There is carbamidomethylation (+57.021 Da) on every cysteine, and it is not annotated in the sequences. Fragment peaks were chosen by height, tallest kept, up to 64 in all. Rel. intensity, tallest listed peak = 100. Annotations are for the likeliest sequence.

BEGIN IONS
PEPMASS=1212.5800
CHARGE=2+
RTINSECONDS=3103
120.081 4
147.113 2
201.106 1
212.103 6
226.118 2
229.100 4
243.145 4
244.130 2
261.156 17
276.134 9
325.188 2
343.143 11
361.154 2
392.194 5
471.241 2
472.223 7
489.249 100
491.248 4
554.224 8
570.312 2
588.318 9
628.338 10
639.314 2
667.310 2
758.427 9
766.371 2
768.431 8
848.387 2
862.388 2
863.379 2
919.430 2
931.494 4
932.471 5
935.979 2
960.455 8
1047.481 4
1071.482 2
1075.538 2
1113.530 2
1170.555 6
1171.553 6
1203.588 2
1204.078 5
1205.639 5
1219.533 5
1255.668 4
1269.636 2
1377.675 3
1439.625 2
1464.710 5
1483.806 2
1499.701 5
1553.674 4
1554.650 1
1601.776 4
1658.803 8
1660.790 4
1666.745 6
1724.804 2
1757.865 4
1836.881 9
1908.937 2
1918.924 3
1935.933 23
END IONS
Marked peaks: 147.113 (y1), 261.156 (y2), 392.194 (y3), 489.249 (y4), 588.318 (y5), 758.427 (y7), 1205.639 (y11), 1377.675 (y13), 1464.710 (y14), 1601.776 (y15), 1658.803 (y16), 1757.865 (y17), 935.979 (y18^2), 276.134 (b2), 554.224 (b4), 667.310 (b5), 766.371 (b6), 960.455 (b8), 1047.481 (b9), 1219.533 (b11), 1439.625 (b13), 1553.674 (b14), 1666.745 (b15), 862.388 (b16^2), 1836.881 (b17), 1935.933 (b18), 243.145 (y2-18), 244.130 (y2-17), 471.241 (y4-18), 472.223 (y4-17), 1918.924 (b18-17), 639.314 (a5), 1203.588 (prec-18^2), 1204.078 (prec-17^2), 201.106 (internal PM-28), 229.100 (internal PM), 343.143 (internal PMN), 491.248 (internal YDIV), 120.081 (F immonium)
Proposed sequence: FQYDIVGHSGDGYNIGLVPMNK
P(correct): 0.90
Calculated mass: 2423.1580 Da; Intensity explained: 79%; Bonds covered: 17 of 21; Protein match: von Willebrand factor A domain-containing protein 8 (VWA8, A3KMH1); Position in protein: 1756-1777; Organism: Homo sapiens; Order taken from the database: F1-Q2, Y3-D4, G10-D11, G12-Y13

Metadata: Sample source (organism): Homo sapiens. Digestion was done with trypsin. Fragmented using HCD.